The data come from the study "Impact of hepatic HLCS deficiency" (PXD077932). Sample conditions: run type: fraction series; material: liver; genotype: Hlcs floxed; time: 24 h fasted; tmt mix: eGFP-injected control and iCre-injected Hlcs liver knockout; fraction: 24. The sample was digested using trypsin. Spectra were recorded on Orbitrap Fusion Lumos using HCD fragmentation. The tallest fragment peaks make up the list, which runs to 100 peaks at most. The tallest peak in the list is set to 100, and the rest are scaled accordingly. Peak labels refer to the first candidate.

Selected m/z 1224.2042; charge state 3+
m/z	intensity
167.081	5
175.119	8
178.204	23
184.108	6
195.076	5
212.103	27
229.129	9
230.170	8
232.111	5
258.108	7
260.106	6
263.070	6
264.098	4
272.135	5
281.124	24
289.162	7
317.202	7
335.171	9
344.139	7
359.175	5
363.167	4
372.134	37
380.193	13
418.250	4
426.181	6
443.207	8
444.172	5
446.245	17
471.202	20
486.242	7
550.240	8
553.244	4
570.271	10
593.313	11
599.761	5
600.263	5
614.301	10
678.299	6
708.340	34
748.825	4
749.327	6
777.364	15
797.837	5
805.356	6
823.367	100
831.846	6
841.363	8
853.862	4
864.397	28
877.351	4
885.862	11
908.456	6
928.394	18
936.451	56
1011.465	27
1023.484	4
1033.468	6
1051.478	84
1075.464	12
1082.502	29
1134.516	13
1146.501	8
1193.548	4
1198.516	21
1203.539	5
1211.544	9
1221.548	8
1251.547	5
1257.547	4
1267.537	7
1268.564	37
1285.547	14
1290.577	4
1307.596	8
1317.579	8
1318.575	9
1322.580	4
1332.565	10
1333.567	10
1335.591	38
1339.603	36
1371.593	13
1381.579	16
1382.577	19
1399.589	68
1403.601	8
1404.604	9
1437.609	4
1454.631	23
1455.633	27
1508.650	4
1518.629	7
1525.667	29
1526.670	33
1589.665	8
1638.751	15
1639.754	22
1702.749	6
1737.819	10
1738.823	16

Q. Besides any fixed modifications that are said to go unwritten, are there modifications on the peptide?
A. Yes, as follows: a TMT 6/10/11-plex tag on the N-terminus, oxidation on M8, carbamidomethylation on C13 and oxidation on M28.

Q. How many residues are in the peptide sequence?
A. Number of residues: 30.

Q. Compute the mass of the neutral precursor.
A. From (m/z − 1.00728) × 3 we get 3669.591 Da.

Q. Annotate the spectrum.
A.
175.12	y1 +R
289.16	y2 +N
550.24	y4 +NM(ox)
678.30	y5 +Q
841.36	y6 +Y
928.39	y7 +S
1075.46	y8 +F
1146.50	y9 +A
1332.57	y11 +GE
1403.60	y12 +A
1518.63	y13 +D
1589.67	y14 +A
1702.75	y15 +I
317.20	b1 +(tmt)-S
446.25	b2 +E
593.31	b3 +F
708.34	b4 +D
823.37	b5 +D
936.45	b6 +I
1051.48	b7 +D
1198.52	b8 +M(ox)
1285.55	b9 +S
1399.59	b10 +N
272.14	y2-NH3
486.24	y4-CH4SO
614.30	y5-CH4SO
777.36	y6-CH4SO
864.40	y7-CH4SO
1011.47	y8-CH4SO
1082.50	y9-CH4SO
1211.54	y10-CH4SO
1268.56	y11-CH4SO
1339.60	y12-CH4SO
1454.63	y13-CH4SO
1525.67	y14-CH4SO
1638.75	y15-CH4SO
1737.82	y16-CH4SO
805.36	b5-H2O
1033.47	b7-H2O
1134.52	b8-CH4SO
1221.55	b9-CH4SO
1267.54	b9-H2O
1335.59	b10-CH4SO
1381.58	b10-H2O
418.25	a2
908.46	a6
1023.48	a7
1257.55	a9
1371.59	a10
184.11	internal NP-CO
212.10	internal NP
232.11	internal C(cam)V-CO
258.11	internal ADA
260.11	internal C(cam)V
263.07	internal DM(ox)
359.18	internal C(cam)VV
372.13	internal PNC(cam)
471.20	internal PNC(cam)V
570.27	internal PNC(cam)VV
230.17	tag ion
1333.57	y11 isotope
1382.58	b10-H2O isotope
1404.60	y12 isotope
1455.63	y13-CH4SO isotope
1526.67	y14-CH4SO isotope
1639.75	y15-CH4SO isotope
1738.82	y16-CH4SO isotope

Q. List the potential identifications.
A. (tmt)-SEFDDIDM(ox)SNPNC(cam)VVIADAGEAFSYQNM(ox)NR
Confidence in the match: 99%
Competing matches: n/a

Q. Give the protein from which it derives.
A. Phospholysine phosphohistidine inorganic pyrophosphate phosphatase (Lhpp, Q9D7I5), residues 108 to 137.

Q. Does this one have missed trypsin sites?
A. Zero missed sites.

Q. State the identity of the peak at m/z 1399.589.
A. The peak at m/z 1399.589 belongs to b10, i.e. the first 10 residues (SEFDDIDMSN), charge 1+.